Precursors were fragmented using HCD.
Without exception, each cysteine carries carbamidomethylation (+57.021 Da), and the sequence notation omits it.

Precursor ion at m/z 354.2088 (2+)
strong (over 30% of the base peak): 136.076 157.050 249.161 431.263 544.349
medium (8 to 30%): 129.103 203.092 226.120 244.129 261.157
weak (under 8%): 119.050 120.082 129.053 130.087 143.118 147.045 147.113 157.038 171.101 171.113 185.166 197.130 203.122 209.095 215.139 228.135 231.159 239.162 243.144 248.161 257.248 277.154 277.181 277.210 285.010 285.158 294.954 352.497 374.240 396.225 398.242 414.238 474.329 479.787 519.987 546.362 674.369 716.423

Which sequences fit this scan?
YLGLNK - probable, 95%

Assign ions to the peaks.
- 136.08: Imm-Y
- 431.26: y_4
- 249.16: a_2
- 544.35: y_5
- 261.16: y_2
- 129.10: y_1-H2O
- 244.13: y_2-NH3
- 277.15: b_2
- 147.11: y_1
- 130.09: y_1-NH3
- 143.12: LG-CO internal
- 171.11: LG internal
- 374.24: y_3
- 414.24: y_4-NH3
- 243.14: y_2-H2O
- 285.16: GLN internal
- 228.14: LN internal
- 398.24: LGLN internal

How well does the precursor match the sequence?
With a calculated m/z of 354.2080, the error comes to +2.4 ppm.